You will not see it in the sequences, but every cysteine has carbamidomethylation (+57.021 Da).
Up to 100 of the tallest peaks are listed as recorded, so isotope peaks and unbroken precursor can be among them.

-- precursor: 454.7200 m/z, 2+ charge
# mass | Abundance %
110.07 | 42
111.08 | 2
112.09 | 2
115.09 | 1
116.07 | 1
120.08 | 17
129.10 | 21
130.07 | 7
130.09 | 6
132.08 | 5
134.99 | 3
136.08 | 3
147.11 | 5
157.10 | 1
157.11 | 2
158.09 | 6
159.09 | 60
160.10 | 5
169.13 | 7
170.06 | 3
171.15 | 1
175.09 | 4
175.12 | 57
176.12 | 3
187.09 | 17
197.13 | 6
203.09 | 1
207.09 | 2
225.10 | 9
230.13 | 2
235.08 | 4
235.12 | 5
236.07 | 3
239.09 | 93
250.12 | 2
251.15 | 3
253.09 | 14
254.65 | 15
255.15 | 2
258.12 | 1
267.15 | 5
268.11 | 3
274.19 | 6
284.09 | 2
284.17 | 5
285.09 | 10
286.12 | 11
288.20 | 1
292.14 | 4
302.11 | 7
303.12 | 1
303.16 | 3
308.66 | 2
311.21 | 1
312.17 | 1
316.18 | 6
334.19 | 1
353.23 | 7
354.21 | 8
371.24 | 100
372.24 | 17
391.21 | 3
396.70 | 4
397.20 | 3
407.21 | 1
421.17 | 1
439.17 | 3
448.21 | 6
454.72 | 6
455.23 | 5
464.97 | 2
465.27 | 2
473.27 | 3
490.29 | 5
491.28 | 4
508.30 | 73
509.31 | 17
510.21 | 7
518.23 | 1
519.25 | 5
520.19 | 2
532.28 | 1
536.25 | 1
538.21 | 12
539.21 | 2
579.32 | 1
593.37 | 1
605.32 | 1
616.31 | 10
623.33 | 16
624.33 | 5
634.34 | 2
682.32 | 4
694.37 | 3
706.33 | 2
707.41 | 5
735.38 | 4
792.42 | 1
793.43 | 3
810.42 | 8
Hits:
1. [Acetyl]-GWDHPVR (confidence 90%)
Modifications: acetylation on the N-terminus | Precursor error: -5.1 ppm | Explained intensity: 64% | Cleavages seen: 5 of 6 | From protein: Zinc finger FYVE domain-containing protein 1 (ZFYVE1, Q9HBF4)
Annotation:
175.12,y1
274.19,y2
371.24,y3
508.30,y4
254.65,y4 2+
623.33,y5
312.17,y5 2+
286.12,b2
538.21,b4
157.11,y1-H2O
158.09,y1-NH3
353.23,y3-H2O
354.21,y3-NH3
490.29,y4-H2O
605.32,y5-H2O
303.16,y5-H2O 2+
396.70,y6-NH3 2+
268.11,b2-H2O
520.19,b4-H2O
258.12,a2
510.21,a4
454.72,precursor 2+
169.13,int(PV-CO)
197.13,int(PV)
225.10,int(DH-CO)
235.12,int(HP)
253.09,int(DH)
302.11,int(WD)
334.19,int(HPV)
439.17,int(WDH)
110.07,H immonium
112.09,R-NH3 immonium
159.09,W immonium
111.08,H immonium M+1
160.10,W immonium M+1
176.12,y1 M+1
303.12,int(WD) M+1
372.24,y3 M+1
397.20,y6-NH3 2+ M+1
455.23,precursor 2+ M+1
509.31,y4 M+1
539.21,b4 M+1
624.33,y5 M+1

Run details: The sample was sourced from Homo sapiens. Proteolysis: trypsin. The method of fragmentation was HCD.